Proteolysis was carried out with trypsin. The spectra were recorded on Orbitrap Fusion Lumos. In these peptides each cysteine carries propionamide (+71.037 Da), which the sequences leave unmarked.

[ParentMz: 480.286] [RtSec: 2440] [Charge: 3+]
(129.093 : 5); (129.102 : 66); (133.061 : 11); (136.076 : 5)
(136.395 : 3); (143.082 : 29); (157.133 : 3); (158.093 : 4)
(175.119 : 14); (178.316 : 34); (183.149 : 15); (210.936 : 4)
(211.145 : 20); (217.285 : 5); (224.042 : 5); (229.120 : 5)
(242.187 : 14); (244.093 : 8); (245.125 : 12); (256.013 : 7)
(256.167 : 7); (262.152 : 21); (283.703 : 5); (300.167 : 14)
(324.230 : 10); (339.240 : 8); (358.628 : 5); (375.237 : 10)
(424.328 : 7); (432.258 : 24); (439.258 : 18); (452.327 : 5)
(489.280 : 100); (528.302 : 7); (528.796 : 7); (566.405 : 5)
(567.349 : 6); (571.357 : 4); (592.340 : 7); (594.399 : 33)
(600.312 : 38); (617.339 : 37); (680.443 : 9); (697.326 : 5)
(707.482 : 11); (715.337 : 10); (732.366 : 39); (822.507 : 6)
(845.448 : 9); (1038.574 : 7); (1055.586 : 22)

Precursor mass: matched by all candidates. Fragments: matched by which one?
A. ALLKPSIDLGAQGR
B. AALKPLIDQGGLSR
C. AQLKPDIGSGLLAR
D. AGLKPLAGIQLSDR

Pick B, AALKPLIDQGGLSR.

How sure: 0.99
Peak labels: y1 175.119, y2 262.152, y3 375.237, y4 432.258, y5 489.280, y6 617.339, y7 732.366, y8 845.448, y10 1055.586, y10^2 528.302, y11^2 592.340, b2 143.082, b3 256.167, b6 594.399, b7 707.482, b8 822.507, y1-NH3 158.093, y2-NH3 245.125, y6-NH3 600.312, y6-H2O^2 300.167, y7-NH3 715.337, a6 566.405, internal PL-CO 183.149, internal PL 211.145, internal ID 229.120, internal LK 242.187, internal DQ 244.093, internal PLI 324.230, internal LKP 339.240, internal PLID 439.258, internal LKPL 452.327